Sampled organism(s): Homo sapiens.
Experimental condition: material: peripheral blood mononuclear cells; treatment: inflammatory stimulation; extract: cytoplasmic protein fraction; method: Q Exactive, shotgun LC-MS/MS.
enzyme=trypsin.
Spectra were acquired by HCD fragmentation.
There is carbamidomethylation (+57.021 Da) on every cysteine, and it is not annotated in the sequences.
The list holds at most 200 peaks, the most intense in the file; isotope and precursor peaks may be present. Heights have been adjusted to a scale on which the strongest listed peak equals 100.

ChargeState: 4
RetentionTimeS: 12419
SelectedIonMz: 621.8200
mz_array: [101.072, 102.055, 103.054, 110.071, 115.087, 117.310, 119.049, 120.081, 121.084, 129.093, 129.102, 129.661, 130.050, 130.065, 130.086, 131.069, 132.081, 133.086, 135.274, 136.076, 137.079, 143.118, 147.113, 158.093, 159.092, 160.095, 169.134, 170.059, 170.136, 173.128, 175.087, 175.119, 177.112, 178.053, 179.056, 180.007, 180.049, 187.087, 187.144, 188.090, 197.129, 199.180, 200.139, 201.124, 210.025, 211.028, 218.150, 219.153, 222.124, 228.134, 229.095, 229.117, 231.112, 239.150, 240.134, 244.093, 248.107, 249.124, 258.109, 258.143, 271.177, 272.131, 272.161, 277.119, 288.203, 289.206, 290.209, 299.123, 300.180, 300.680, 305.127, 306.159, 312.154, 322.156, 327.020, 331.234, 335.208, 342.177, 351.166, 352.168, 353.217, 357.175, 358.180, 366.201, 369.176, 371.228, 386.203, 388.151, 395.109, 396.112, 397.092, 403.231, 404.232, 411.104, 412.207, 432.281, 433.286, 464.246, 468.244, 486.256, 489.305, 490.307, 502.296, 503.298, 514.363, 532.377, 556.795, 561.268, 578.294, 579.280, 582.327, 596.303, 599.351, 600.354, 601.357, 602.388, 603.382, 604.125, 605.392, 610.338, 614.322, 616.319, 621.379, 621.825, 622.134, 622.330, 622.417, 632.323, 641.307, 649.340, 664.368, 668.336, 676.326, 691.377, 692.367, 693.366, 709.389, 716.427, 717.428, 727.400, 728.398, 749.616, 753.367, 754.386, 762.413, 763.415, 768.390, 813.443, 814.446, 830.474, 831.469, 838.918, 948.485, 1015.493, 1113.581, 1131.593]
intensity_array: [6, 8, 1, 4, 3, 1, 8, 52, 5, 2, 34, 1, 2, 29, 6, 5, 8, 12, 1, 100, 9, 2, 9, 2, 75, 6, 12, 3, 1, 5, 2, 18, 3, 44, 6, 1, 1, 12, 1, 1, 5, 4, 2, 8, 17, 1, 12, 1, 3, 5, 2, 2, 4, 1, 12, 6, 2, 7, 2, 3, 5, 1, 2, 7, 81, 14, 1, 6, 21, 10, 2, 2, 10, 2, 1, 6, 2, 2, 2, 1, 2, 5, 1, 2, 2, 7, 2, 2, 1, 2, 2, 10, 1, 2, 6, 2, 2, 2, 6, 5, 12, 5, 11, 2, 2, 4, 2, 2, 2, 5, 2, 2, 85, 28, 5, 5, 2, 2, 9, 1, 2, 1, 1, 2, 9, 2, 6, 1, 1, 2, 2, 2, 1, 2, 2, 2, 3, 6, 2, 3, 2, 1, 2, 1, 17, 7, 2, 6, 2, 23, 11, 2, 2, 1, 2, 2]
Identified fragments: 175.119 is y1 +R, 288.203 is y2 +L, 403.231 is y3 +D, 502.296 is y4 +V, 599.351 is y5 +P, 300.180 is y5++, 762.413 is y6 +Y, 948.485 is y7 +W, 258.143 is b2 +EK, 371.228 is b3 +L, 486.256 is b4 +D, 614.322 is b5 +Q, 727.400 is b6 +L, 556.795 is b9++ +KQE, 768.390 is b12++ +FEF, 158.093 is y1-NH3, 271.177 is y2-NH3, 386.203 is y3-NH3, 582.327 is y5-NH3, 240.134 is b2-H2O, 353.217 is b3-H2O, 177.112 is b3-H2O++, 468.244 is b4-H2O, 596.303 is b5-H2O, 709.389 is b6-H2O, 102.055 is a1, 169.134 is int. PV-CO, 197.129 is int. PV, 201.124 is int. LD-CO, 229.117 is int. LD, 244.093 is int. DQ, 249.124 is int. EF-CO, 258.109 is int. QE, 277.119 is int. EF, 312.154 is int. PVD, 357.175 is int. LDQ, 101.072 is Imm-Q, 120.081 is Imm-F, 136.076 is Imm-Y, 159.092 is Imm-W, 121.084 is Imm-F iso1, 137.079 is Imm-Y iso1, 160.095 is Imm-W iso1, 170.136 is int. PV-CO iso1, 289.206 is y2 iso1, 290.209 is y2 iso2, 300.680 is y5++ iso1, 358.180 is int. LDQ iso1, 404.232 is y3 iso1, 503.298 is y4 iso1, 600.354 is y5 iso1, 601.357 is y5 iso2, 728.398 is b6 iso1, 763.415 is y6 iso1
Putative peptide: EKLDQLKQEFEFWYPVDLR with an M+1 precursor (good, 90%)
Mods: none
Chemical formula: C117H171N27O33
Theoretical neutral mass: 2482.2533 Da
Share of listed intensity explained: 61%
Protein: Leucine--tRNA ligase, cytoplasmic (LARS1, Q9P2J5)
Taxon: Homo sapiens